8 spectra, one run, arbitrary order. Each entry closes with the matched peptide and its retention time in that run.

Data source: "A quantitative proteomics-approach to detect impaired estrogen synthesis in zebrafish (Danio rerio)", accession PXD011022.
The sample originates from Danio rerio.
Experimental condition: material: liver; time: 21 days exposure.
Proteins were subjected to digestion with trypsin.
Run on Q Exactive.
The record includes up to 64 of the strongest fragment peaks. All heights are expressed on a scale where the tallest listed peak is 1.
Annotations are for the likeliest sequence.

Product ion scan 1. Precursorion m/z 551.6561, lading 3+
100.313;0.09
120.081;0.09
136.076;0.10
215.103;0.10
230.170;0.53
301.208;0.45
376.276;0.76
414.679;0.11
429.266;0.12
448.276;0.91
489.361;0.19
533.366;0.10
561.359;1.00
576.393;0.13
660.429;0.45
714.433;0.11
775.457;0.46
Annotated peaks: immonium F 120.081, internal VD 215.103, whole tag 230.170, b1 301.208, y1 376.276, b2 448.276, y2 489.361, a3 533.366, b3 561.359, y3 576.393, b4 660.429, b5 775.457
ID: [+229.1629]-AFIVDQSSSIK[+229.1629] [confident]
RT (min): 43.1

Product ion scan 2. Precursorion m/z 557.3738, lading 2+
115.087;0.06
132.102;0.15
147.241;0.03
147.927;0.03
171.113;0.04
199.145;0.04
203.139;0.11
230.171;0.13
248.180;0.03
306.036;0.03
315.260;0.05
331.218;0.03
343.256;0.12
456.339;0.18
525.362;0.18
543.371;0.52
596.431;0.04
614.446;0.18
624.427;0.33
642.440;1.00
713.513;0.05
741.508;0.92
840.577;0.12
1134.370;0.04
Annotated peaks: y1 132.102, internal VA 171.113, internal VV 199.145, y2 203.139, whole tag 230.171, a1 315.260, b1 343.256, b2 456.339, b3-H2O 525.362, b3 543.371, a4 614.446, b4-H2O 624.427, b4 642.440, a5 713.513, b5 741.508, b6 840.577
ID: [+229.1629]-LLSVVVAAL [confident]
RT (min): 123.7

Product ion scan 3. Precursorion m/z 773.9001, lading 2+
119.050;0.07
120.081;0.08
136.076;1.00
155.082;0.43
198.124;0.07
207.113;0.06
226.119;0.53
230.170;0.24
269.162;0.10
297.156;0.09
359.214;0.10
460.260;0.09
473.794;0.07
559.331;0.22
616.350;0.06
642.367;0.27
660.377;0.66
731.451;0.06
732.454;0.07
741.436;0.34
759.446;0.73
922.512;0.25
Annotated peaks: immonium F 120.081, immonium Y 136.076, internal PG 155.082, internal PGA 226.119, whole tag 230.170, internal PGAA 297.156, b1 359.214, b2 460.260, b3 559.331, b4-H2O 642.367, b4 660.377, a5 731.451, b5-H2O 741.436, b5 759.446, b6 922.512
ID: [+229.1629]-ETVTVYPGAAYF [confident]
RT (min): 76.1

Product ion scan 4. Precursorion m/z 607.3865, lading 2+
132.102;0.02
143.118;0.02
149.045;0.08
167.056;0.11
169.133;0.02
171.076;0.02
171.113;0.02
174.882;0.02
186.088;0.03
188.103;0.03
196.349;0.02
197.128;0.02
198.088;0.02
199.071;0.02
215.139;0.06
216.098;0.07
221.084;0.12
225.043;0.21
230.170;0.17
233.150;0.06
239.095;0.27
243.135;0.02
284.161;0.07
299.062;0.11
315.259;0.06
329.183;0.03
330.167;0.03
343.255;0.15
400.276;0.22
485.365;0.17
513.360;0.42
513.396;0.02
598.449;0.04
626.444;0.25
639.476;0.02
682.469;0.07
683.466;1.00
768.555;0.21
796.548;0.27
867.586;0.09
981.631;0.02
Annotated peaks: y1 132.102, internal GL-CO 143.118, internal GL 171.113, internal AN 186.088, internal NT-CO 188.103, internal NT-H2O 198.088, y2-H2O 215.139, internal NT 216.098, whole tag 230.170, y2 233.150, a1 315.259, y3-H2O 329.183, y3-NH3 330.167, b1 343.255, b2 400.276, a3 485.365, b3 513.360, a4 598.449, b4 626.444, b5 683.466, a6 768.555, b6 796.548, b7 867.586, b8 981.631
ID: [+229.1629]-LGLLGLANTL [confident]
RT (min): 119.5

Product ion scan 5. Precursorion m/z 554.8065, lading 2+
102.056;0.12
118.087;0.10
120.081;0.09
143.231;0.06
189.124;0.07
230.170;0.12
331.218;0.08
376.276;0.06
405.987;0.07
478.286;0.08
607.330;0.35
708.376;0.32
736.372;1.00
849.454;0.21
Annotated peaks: immonium E 102.056, y1 118.087, immonium F 120.081, y2 189.124, whole tag 230.170, b1 331.218, b2 478.286, b3 607.330, a4 708.376, b4 736.372, b5 849.454
ID: [+229.1629]-TFEEIAAV [confident]
RT (min): 59.0

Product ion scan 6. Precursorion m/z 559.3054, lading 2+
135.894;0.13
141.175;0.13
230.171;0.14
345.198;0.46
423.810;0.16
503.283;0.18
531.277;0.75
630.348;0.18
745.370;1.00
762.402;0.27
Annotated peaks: whole tag 230.171, b1 345.198, a2 503.283, b2 531.277, b3 630.348, b4 745.370
ID: [+229.1629]-DWVDQIL [probable]
RT (min): 97.2

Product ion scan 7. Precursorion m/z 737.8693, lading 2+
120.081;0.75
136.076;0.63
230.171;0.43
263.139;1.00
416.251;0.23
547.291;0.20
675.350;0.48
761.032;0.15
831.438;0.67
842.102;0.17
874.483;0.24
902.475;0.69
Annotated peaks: immonium F 120.081, immonium Y 136.076, whole tag 230.171, y2 263.139, b1 416.251, b2 547.291, b3 675.350, b5 831.438, a6 874.483, b6 902.475
ID: [+229.1629]-WMQVGAFYPF [confident]
RT (min): 123.2

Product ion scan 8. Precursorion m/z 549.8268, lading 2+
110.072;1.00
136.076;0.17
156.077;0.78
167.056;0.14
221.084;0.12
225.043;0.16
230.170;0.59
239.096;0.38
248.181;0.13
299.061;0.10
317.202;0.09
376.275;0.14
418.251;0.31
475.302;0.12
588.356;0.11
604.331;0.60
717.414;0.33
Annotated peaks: immonium H 110.072, y1 156.077, whole tag 230.170, b1 317.202, b2 418.251, b3 604.331, b4 717.414
ID: [+229.1629]-STWIIIH [confident]
RT (min): 56.5